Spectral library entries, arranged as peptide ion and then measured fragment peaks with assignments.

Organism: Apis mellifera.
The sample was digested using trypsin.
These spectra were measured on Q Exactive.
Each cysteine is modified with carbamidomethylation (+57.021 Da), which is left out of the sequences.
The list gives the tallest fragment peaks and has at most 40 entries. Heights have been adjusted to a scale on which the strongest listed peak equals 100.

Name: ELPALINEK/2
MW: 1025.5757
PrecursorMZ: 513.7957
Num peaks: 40
110.072 22
120.081 100
127.086 12
129.102 70 y(1)-H2O
130.086 38 y(1)-NH3
136.076 39
141.102 17
143.118 13
147.113 53 y(1)
153.102 13
155.082 19
159.112 15
169.097 31
175.086 17
175.119 50
187.143 12
197.128 27
215.138 73 a(2)
226.155 13
229.100 17
229.153 27
235.107 95
240.134 13
244.093 19
244.165 70
282.180 19 int LPA
373.129 20
390.198 21 y(3)
391.233 17
496.261 21
497.245 34
503.283 17 y(4)
511.325 66
605.320 20
610.389 16
616.366 38 y(5)
654.383 12
687.406 61 y(6)
763.355 31
784.453 76 y(7)
ID confidence: secure